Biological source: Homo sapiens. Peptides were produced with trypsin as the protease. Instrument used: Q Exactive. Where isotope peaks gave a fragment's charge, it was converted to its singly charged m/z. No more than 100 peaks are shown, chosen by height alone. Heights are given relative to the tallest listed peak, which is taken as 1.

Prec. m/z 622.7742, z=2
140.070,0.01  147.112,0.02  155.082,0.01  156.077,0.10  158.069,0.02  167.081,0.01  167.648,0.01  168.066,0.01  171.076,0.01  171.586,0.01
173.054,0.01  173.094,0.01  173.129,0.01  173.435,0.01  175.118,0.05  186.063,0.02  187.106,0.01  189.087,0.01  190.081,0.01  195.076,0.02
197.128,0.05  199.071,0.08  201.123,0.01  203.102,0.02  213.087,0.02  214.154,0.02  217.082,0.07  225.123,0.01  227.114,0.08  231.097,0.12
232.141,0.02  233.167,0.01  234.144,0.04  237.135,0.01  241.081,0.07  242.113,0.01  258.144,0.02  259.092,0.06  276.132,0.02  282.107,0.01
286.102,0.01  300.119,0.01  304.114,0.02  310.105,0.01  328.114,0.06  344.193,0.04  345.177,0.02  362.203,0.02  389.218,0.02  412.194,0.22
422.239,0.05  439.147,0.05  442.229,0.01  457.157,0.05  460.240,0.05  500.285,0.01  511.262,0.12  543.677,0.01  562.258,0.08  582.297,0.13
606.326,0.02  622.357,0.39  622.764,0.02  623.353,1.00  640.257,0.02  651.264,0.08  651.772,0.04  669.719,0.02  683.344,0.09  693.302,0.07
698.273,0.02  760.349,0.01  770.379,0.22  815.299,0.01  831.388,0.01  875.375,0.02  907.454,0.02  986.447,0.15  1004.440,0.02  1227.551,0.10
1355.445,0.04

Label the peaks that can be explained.
156.077: y1
171.076: int(ST-H2O)
189.087: int(ST)
199.071: int(ES-H2O)
217.082: int(ES)
227.114: y2
231.097: a2
241.081: b2-H2O
259.092: b2
286.102: int(SES-H2O)
304.114: int(SES)
328.114: b3-H2O
412.194: y4
457.157: b4-H2O
511.262: y5
582.297: y6
683.344: y7
770.379: y8
986.447: y10

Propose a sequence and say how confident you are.
1) EESESTAVGQAH	0.99

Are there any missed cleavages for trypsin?
There are none.

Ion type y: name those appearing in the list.
y1, y2, y4, y5, y6, y7, y8 and y10.

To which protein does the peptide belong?
A-kinase anchor protein 12 (AKAP12, Q02952), residues 1616 to 1627.

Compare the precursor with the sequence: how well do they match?
Calculation gives m/z 622.7731, hence an error of +1.7 ppm.